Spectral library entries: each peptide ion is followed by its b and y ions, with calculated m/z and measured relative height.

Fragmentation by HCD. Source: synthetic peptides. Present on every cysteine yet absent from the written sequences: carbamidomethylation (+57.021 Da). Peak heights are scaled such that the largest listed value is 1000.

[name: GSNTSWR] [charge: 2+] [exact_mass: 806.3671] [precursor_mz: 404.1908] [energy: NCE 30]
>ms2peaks
145.061 ... 410 b2
175.119 ... 380 y1
259.104 ... 20 b3
360.151 ... 50 b4
361.198 ... 500 y2
448.230 ... 1000 y3
549.278 ... 930 y4
663.321 ... 870 y5
$$$$

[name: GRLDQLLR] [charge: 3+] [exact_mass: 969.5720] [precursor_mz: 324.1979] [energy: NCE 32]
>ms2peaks
175.119 ... 760 y1
214.130 ... 380 b2
288.203 ... 1000 y2
327.214 ... 90 b3
401.287 ... 350 y3
442.241 ... 540 b4
570.299 ... 210 b5
$$$$

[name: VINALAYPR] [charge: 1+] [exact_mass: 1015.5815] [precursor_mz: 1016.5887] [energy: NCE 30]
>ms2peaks
272.172 ... 950 y2
327.203 ... 440 b3
398.240 ... 1000 b4
435.235 ... 390 y3
511.324 ... 520 b5
582.361 ... 710 b6
690.393 ... 250 y6
745.424 ... 300 b7
$$$$

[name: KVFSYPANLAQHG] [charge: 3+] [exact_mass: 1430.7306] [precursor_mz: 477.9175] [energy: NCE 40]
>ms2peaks
213.098 ... 1000 y2
228.171 ... 30 b2
341.157 ... 80 y3
375.239 ... 40 b3
412.194 ... 230 y4
462.271 ... 90 b4
525.278 ... 90 y5
625.334 ... 370 b5
639.321 ... 90 y6
710.358 ... 40 y7
793.424 ... 30 b7
807.411 ... 20 y8
$$$$

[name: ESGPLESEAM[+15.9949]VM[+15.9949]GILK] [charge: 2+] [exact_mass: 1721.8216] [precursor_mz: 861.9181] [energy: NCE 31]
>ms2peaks
147.113 ... 170 y1
217.082 ... 40 b2
260.197 ... 310 y2
274.103 ... 40 b3
371.156 ... 30 b4
373.281 ... 40 y3
430.302 ... 310 y4
484.240 ... 190 b5
577.338 ... 250 y5
613.283 ... 130 b6
620.302 ... 20 y11 2+
676.406 ... 170 y6
700.315 ... 40 b7
725.370 ... 270 y13 2+
753.881 ... 140 y14 2+
797.397 ... 40 y15 2+
823.442 ... 180 y7
894.479 ... 410 y8
1023.521 ... 360 y9
1110.553 ... 1000 y10
1239.596 ... 440 y11
1352.680 ... 90 y12
$$$$

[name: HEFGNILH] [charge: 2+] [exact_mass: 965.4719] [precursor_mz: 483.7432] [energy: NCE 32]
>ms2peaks
156.077 ... 80 y1
267.109 ... 640 b2
269.161 ... 790 y2
382.245 ... 60 y3
414.177 ... 70 b3
471.199 ... 30 b4
496.288 ... 20 y4
553.309 ... 90 y5
585.242 ... 450 b5
698.326 ... 1000 b6
700.378 ... 300 y6
811.410 ... 80 b7
829.420 ... 170 y7
$$$$

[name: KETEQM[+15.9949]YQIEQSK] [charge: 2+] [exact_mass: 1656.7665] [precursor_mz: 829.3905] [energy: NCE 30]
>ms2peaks
147.113 ... 289 y1
234.145 ... 1000 y2
258.145 ... 216 b2
359.193 ... 124 b3
362.203 ... 639 y3
488.235 ... 196 b4
491.246 ... 866 y4
527.729 ... 155 b8 2+
585.777 ... 52 y9 2+
604.330 ... 484 y5
616.294 ... 155 b5
700.822 ... 41 y11 2+
732.389 ... 268 y6
756.338 ... 113 b12 2+
763.329 ... 196 b6
895.452 ... 525 y7
926.392 ... 247 b7
1042.487 ... 299 y8
1054.451 ... 474 b8
1167.535 ... 381 b9
1170.546 ... 206 y9
1296.578 ... 361 b10
1299.589 ... 144 y10
1400.636 ... 371 y11
1424.636 ... 165 b11
1529.679 ... 206 y12
$$$$

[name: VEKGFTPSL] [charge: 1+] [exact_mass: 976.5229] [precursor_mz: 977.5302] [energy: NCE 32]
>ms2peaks
219.134 ... 100 y2
229.118 ... 140 b2
316.187 ... 700 y3
357.213 ... 100 b3
414.235 ... 270 b4
417.234 ... 420 y4
561.303 ... 420 b5
662.351 ... 1000 b6
749.419 ... 480 y7
759.404 ... 40 b7
878.462 ... 90 y8
$$$$

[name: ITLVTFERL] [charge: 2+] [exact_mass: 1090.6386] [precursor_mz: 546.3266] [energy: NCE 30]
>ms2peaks
132.102 ... 30 y1
215.139 ... 480 b2
288.203 ... 60 y2
328.223 ... 80 b3
333.184 ... 20 y5 2+
382.719 ... 10 y6 2+
417.246 ... 60 y3
427.292 ... 30 b4
480.779 ... 20 b8 2+
564.314 ... 210 y4
665.362 ... 1000 y5
764.430 ... 670 y6
877.514 ... 670 y7
960.551 ... 20 b8
978.562 ... 260 y8
$$$$

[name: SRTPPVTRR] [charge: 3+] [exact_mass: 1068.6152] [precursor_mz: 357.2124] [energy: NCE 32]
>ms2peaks
173.098 ... 20 b3 2+
175.119 ... 1000 y1
216.638 ... 30 y3 2+
221.624 ... 260 b4 2+
244.140 ... 230 b2
270.150 ... 90 b5 2+
314.698 ... 340 y5 2+
331.220 ... 30 y2
345.188 ... 980 b3
363.224 ... 710 y6 2+
370.208 ... 30 b7 2+
413.748 ... 420 y7 2+
432.268 ... 230 y3
442.241 ... 80 b4
448.259 ... 120 b8 2+
531.336 ... 110 y4
628.389 ... 200 y5
638.362 ... 90 b6
$$$$

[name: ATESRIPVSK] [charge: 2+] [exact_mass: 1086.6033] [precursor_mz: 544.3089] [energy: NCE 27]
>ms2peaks
147.113 ... 400 y1
173.092 ... 170 b2
234.145 ... 1000 y2
302.135 ... 10 b3
329.680 ... 40 b6 2+
333.213 ... 30 y3
378.206 ... 150 b7 2+
393.745 ... 300 y7 2+
427.740 ... 50 b8 2+
430.266 ... 450 y4
458.267 ... 180 y8 2+
471.256 ... 60 b9 2+
508.790 ... 380 y9 2+
543.350 ... 70 y5
545.268 ... 150 b5
658.352 ... 440 b6
699.451 ... 30 y6
755.405 ... 20 b7
786.483 ... 140 y7
854.473 ... 830 b8
915.526 ... 220 y8
941.505 ... 380 b9
1016.573 ... 20 y9
$$$$

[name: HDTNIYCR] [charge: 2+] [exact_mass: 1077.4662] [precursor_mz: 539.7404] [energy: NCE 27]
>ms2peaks
175.119 ... 100 y1
253.093 ... 990 b2
335.150 ... 50 y2
354.141 ... 100 b3
372.669 ... 10 b6 2+
468.184 ... 50 b4
498.213 ... 210 y3
581.268 ... 110 b5
611.297 ... 80 y4
725.340 ... 190 y5
744.331 ... 50 b6
826.388 ... 990 y6
904.362 ... 40 b7
941.415 ... 1000 y7
$$$$